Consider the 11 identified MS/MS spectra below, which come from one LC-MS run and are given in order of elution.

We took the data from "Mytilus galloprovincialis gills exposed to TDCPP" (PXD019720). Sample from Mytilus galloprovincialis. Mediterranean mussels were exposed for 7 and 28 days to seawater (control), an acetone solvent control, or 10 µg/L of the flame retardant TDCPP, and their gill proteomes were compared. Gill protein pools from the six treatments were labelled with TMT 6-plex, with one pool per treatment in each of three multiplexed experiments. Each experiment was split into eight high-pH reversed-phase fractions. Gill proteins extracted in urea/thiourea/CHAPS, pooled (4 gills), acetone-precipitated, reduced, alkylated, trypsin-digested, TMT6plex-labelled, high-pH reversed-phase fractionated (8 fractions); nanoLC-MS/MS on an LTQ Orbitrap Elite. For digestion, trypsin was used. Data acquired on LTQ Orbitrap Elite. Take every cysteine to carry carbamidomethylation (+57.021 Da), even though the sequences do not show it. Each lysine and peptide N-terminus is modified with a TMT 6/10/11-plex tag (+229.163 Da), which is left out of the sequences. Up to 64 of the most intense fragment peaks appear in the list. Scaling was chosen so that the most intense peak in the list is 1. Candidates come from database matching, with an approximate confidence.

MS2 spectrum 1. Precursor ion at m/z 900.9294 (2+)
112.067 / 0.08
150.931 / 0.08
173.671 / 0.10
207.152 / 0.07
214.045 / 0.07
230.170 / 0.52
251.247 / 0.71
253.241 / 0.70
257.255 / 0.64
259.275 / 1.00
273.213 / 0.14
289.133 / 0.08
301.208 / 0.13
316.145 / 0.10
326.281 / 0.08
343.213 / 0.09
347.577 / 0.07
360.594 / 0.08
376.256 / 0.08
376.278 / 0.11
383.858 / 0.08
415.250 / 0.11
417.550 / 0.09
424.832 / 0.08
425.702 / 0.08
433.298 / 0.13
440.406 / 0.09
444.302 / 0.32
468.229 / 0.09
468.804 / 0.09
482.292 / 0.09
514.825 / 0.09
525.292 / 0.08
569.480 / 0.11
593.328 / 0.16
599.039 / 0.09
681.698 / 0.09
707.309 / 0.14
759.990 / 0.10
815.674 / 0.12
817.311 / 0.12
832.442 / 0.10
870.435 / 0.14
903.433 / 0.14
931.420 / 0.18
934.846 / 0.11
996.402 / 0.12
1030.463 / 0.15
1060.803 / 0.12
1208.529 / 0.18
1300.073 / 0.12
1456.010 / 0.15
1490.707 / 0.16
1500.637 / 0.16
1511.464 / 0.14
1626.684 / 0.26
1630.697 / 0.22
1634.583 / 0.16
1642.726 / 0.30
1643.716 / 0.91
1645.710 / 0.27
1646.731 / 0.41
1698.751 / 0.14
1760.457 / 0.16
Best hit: AGGGGGGGACYNCGK
Conf.: 90%
Lower-ranked matches: none found
Peaks accounted for:
intact tag	230.170
b10	931.420
b12	1208.529
y14	1500.637
y3	593.328
y6	1030.463
y5	870.435
a1	273.213
a10	903.433
y2	433.298
b1	301.208
y1	376.278
b3	415.250

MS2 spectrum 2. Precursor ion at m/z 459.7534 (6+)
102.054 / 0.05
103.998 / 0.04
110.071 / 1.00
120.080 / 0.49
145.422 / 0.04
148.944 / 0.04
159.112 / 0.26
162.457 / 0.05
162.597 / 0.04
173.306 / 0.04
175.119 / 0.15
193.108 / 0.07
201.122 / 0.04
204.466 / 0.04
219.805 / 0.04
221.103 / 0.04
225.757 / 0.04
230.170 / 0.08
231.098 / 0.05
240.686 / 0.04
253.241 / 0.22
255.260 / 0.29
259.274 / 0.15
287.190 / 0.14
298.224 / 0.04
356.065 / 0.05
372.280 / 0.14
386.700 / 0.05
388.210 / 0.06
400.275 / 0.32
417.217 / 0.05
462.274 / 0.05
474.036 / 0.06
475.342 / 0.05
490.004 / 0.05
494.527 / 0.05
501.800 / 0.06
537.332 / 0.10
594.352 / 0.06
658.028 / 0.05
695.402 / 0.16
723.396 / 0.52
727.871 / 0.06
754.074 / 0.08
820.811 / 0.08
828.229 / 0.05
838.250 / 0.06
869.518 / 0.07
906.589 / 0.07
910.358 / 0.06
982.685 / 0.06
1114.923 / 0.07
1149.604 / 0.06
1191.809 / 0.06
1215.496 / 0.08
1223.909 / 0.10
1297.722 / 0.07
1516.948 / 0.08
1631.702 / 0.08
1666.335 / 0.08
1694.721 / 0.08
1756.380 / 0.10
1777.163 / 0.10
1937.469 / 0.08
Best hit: GIHGEHTESVGGVFDISNKRR
Conf.: 90%
Lower-ranked matches: none found
Peaks accounted for:
imm(H)	110.071
b5	723.396
imm(F)	120.080
b2	400.275
a5	695.402
y1	175.119
a2	372.280
b1	287.190
b3	537.332
intact tag	230.170
b4	594.352
TE internal	231.098
imm(E)	102.054
IS internal	201.122

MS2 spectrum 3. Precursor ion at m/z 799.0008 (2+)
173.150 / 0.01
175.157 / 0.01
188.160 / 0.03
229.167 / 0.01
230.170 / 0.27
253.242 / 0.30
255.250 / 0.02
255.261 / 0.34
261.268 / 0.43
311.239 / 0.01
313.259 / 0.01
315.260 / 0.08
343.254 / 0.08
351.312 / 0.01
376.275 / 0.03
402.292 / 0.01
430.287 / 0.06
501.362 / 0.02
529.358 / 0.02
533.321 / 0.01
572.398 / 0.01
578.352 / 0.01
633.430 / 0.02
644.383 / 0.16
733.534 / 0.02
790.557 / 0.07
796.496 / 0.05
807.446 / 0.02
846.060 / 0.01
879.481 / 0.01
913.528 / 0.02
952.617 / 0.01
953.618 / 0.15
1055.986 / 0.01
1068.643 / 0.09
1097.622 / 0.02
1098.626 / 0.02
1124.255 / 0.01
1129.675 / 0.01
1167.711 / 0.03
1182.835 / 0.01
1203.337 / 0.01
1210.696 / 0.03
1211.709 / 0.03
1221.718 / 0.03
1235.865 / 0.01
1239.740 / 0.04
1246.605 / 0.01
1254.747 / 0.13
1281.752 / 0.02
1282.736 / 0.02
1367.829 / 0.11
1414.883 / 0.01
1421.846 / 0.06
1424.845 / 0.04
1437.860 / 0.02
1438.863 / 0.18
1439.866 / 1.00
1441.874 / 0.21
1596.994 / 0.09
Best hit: LSVDYGKK
Conf.: 99%
Lower-ranked matches: none found
Peaks accounted for:
intact tag	230.170
b4	644.383
y4	953.618
y7	1254.747
parent	1596.994
y5	1068.643
b1	343.254
a1	315.260
y3	790.557
b2	430.287
b7	1221.718
y6	1167.711
y1	376.275
b3	529.358
b5	807.446
y2	733.534
a3	501.362
a2	402.292
YGK internal	578.352

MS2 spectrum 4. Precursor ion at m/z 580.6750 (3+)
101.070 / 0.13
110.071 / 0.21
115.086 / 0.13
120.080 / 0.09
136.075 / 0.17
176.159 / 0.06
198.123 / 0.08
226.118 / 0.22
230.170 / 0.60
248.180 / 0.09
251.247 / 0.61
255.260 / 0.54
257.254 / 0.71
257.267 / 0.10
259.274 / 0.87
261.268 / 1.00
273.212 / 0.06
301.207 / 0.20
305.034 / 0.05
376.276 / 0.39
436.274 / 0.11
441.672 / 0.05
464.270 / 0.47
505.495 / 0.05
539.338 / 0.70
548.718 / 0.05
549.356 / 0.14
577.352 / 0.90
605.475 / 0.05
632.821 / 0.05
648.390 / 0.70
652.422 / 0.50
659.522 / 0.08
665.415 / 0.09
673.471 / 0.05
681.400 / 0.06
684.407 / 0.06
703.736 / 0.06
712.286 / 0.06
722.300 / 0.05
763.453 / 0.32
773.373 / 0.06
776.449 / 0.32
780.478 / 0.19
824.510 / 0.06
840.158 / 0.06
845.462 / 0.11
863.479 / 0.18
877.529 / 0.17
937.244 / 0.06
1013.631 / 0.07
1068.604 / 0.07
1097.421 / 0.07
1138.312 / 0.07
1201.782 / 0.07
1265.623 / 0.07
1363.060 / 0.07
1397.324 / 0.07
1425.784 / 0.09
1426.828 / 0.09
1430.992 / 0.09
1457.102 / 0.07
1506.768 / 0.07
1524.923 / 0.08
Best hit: AYLAQSPQLYK
Conf.: 99%
Lower-ranked matches: none found
Peaks accounted for:
b3	577.352
b4	648.390
y2	539.338
intact tag	230.170
y3	652.422
b2	464.270
y1	376.276
y4-NH3	763.453
b5	776.449
PQ internal	226.118
b1	301.207
y4	780.478
b6	863.479
imm(Y)	136.075
y5	877.529
a3	549.356
imm(Q)	101.070
a2	436.274
b6-H2O	845.462
PQ-CO internal	198.123
a1	273.212

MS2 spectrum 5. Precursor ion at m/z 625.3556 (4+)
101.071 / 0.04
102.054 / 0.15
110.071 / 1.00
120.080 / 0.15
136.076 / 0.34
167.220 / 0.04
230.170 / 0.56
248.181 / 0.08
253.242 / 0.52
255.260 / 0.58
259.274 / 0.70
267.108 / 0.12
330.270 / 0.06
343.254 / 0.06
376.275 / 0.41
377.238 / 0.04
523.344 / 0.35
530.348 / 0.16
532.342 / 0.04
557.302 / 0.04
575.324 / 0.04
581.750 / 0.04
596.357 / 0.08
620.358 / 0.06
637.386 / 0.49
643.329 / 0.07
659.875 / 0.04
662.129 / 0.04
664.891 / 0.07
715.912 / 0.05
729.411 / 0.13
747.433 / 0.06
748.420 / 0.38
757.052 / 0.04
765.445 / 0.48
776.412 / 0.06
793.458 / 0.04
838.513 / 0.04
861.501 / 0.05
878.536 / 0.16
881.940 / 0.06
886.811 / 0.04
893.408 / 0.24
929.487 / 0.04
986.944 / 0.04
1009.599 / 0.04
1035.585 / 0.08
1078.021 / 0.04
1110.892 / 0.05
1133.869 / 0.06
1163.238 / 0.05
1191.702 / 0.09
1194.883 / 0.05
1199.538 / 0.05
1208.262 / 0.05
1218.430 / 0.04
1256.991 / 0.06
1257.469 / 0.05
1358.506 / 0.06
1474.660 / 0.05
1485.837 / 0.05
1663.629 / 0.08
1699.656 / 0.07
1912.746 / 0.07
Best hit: FNTKLEHEYIQNFK
Conf.: 99%
Lower-ranked matches: none found
Peaks accounted for:
imm(H)	110.071
intact tag	230.170
y3	637.386
y4	765.445
y1	376.275
y4-NH3	748.420
y2	523.344
imm(Y)	136.076
y5	878.536
imm(E)	102.054
imm(F)	120.080
b8²⁺	729.411
EH internal	267.108
b6	1191.702
b6²⁺	596.357
b7²⁺	664.891
y4-H2O	747.433
y3-NH3	620.358
y5-NH3	861.501
b1	377.238
imm(Q)	101.071

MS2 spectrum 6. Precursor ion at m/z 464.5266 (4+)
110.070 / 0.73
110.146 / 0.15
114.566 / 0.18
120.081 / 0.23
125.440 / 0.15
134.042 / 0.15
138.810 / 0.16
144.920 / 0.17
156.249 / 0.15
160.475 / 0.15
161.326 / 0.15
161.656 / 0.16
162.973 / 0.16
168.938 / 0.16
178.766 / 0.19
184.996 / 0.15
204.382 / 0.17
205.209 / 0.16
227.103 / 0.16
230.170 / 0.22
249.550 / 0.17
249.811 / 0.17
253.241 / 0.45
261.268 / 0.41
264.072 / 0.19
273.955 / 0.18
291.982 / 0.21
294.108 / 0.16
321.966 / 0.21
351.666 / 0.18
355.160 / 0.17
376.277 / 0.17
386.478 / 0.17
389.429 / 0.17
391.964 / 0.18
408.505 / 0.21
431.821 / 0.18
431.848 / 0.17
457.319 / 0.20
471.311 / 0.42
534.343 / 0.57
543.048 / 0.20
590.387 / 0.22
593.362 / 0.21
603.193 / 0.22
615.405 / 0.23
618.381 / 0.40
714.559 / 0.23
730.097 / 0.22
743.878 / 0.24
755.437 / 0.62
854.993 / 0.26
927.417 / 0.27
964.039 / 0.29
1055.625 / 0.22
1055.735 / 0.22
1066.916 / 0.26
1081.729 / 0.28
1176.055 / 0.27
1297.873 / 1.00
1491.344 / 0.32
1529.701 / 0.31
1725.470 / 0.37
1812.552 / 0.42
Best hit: QLFHPEQLVTGK
Conf.: 90%
Lower-ranked matches: none found
Peaks accounted for:
imm(H)	110.070
b4	755.437
y3	534.343
b2	471.311
b3	618.381
imm(F)	120.081
y4-H2O	615.405
intact tag	230.170
a3	590.387
y1	376.277
PEQ internal	355.160

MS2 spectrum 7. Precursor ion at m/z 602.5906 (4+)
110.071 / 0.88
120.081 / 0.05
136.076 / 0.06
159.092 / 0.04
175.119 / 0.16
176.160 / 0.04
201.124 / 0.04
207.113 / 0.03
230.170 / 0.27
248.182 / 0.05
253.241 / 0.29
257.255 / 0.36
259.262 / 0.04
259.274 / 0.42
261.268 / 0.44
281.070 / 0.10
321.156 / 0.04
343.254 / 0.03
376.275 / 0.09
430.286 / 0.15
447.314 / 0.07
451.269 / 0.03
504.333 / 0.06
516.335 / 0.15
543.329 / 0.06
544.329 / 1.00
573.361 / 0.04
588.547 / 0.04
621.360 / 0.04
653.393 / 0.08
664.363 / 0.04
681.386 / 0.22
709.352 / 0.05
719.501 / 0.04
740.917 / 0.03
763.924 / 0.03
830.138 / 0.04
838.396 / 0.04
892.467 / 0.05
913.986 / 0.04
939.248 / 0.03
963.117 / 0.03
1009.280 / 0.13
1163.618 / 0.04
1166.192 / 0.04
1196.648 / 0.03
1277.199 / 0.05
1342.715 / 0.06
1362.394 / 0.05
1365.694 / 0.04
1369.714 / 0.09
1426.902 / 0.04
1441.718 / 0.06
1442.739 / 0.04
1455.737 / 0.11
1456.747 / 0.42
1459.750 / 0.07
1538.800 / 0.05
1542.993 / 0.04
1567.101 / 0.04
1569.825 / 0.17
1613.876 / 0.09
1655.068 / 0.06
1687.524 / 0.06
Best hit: LSNHLSALFKEEELYR
Conf.: 99%
Lower-ranked matches: none found
Peaks accounted for:
b3	544.329
imm(H)	110.071
intact tag	230.170
b4	681.386
y1	175.119
a3	516.335
b2	430.286
y11	1613.876
a4	653.393
y8	1342.715
imm(Y)	136.076
y5	709.352
imm(F)	120.081
b4-NH3	664.363
y6	838.396
y2-NH3	321.156
LS internal	201.124
y10²⁺	763.924
y3	451.269
b1	343.254

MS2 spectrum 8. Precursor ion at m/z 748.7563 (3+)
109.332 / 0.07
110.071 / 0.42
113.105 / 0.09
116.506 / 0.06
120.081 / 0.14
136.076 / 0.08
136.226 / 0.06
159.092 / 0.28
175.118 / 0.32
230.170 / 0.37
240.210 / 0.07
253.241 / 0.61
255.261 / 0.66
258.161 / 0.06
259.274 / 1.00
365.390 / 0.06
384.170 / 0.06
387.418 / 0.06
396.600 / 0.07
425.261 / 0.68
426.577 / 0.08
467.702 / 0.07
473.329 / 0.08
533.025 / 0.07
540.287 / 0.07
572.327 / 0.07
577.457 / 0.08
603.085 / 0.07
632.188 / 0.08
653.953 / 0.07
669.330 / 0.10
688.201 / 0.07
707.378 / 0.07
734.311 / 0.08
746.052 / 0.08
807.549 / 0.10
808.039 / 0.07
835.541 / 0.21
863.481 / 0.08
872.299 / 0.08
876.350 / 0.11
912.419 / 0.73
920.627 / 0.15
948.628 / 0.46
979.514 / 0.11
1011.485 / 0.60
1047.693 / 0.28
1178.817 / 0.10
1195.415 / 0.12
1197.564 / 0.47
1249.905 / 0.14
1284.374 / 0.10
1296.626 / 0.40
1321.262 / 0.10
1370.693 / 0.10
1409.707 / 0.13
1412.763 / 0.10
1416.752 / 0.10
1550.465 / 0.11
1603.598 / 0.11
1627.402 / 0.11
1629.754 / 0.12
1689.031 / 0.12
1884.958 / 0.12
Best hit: KTFLVWVNEEDHLR
Conf.: 99%
Lower-ranked matches: none found
Peaks accounted for:
y7	912.419
y3	425.261
y8	1011.485
y9	1197.564
b4	948.628
imm(H)	110.071
y10	1296.626
intact tag	230.170
y1	175.118
imm(W)	159.092
b5	1047.693
b3	835.541
a4	920.627
imm(F)	120.081
y11	1409.707
a3	807.549
y5	669.330
y4	540.287

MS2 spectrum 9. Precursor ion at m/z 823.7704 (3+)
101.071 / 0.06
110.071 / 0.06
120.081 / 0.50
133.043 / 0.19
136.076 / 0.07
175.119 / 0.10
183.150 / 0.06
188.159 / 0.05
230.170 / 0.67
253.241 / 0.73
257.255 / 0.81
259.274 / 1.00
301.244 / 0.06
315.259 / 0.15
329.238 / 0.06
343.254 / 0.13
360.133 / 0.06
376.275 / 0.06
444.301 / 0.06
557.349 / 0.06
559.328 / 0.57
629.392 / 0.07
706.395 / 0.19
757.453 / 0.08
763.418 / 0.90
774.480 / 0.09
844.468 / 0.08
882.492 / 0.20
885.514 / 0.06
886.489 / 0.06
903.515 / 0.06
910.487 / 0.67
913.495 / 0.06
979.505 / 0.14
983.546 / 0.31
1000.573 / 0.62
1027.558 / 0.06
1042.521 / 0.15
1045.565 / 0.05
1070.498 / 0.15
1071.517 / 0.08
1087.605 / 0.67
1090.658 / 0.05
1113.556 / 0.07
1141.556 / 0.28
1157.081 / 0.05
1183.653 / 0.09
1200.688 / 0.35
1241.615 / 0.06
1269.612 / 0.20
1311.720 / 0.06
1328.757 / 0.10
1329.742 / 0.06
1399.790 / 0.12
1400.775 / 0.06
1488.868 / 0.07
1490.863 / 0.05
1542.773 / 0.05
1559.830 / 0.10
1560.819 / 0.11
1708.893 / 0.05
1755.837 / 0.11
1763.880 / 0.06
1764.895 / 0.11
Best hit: LTDFGFCAQLSPEQNKR
Conf.: 99%
Lower-ranked matches: none found
Peaks accounted for:
b5	763.418
b6	910.487
intact tag	230.170
y7	1087.605
y6	1000.573
b3	559.328
imm(F)	120.081
y8	1200.688
y6-NH3	983.546
b8	1141.556
a6	882.492
b9	1269.612
b4	706.395
imm(C(cam))	133.043
a1	315.259
b1	343.254
y10	1399.790
y1	175.119
y9	1328.757
y8-NH3	1183.653
y4	774.480
y4-NH3	757.453
a8	1113.556
y3-NH3	629.392
y5-NH3	886.489
a9	1241.615
b2	444.301
imm(Q)	101.071
y9-NH3	1311.720
y5	903.515
y5-H2O	885.514
CAQ internal	360.133

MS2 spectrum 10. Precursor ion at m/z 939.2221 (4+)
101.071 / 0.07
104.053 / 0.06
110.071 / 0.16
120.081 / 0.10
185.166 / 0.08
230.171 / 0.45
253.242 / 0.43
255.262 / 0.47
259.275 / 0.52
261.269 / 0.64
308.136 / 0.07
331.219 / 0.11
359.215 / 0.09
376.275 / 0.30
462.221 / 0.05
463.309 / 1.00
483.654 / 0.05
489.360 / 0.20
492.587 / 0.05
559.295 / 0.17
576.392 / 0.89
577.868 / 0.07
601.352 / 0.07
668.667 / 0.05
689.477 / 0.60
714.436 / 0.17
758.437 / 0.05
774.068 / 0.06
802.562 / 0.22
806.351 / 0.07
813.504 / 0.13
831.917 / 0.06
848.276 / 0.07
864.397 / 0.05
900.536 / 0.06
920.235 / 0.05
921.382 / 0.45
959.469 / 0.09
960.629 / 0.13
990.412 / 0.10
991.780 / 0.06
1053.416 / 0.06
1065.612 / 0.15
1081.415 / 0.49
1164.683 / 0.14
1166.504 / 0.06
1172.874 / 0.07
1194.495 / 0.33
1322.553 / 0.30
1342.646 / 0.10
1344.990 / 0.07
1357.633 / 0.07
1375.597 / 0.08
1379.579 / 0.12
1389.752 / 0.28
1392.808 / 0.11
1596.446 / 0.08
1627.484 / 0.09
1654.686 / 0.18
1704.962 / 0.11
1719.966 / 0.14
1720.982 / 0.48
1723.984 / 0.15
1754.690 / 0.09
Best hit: EAESCDCLQGFQLTHSLGGGTGAGMGTLLISK
Conf.: 90%
Lower-ranked matches: none found
Peaks accounted for:
y2	463.309
y3	576.392
y4	689.477
b7	1081.415
b6	921.382
intact tag	230.171
b8	1194.495
b9	1322.553
y1	376.275
y5	802.562
b3	559.295
imm(H)	110.071
y7	960.629
b10	1379.579
a1	331.219
imm(F)	120.081
b1	359.215
b5	806.351
imm(Q)	101.071
a8	1166.504
a7	1053.416
imm(M)	104.053
y30⁴⁺	831.917

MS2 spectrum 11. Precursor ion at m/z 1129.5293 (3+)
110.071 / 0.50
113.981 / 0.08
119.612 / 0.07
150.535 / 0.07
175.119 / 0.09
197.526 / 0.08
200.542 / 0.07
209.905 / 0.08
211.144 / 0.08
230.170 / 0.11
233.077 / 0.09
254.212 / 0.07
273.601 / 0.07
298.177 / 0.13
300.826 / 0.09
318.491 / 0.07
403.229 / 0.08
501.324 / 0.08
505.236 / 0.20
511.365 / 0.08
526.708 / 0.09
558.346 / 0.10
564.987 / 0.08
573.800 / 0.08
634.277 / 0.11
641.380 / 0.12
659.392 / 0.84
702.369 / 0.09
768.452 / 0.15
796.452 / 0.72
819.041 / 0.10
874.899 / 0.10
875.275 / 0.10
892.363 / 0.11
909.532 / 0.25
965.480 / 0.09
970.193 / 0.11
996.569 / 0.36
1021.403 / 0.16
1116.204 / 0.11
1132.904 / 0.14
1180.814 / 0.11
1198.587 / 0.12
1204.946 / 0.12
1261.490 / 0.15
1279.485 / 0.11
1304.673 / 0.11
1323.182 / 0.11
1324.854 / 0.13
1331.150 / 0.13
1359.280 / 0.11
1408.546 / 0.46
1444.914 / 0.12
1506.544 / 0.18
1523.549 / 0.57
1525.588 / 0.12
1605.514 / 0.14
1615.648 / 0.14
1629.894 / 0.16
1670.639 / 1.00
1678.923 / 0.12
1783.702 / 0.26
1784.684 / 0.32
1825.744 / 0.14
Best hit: ISAGTHISPLSFYIFDEEEEEEEEGGSR
Conf.: 99%
Lower-ranked matches: none found
Peaks accounted for:
y14	1670.639
b5	659.392
b6	796.452
y13	1523.549
imm(H)	110.071
y12	1408.546
b8	996.569
y15	1783.702
b7	909.532
y5	505.236
y13-NH3	1506.544
y9	1021.403
a6	768.452
y11-H2O	1261.490
ISP internal	298.177
b5-H2O	641.380
intact tag	230.170
y11	1279.485
y8	892.363
y6	634.277
b4	558.346
y1	175.119
b3	501.324
PL internal	211.144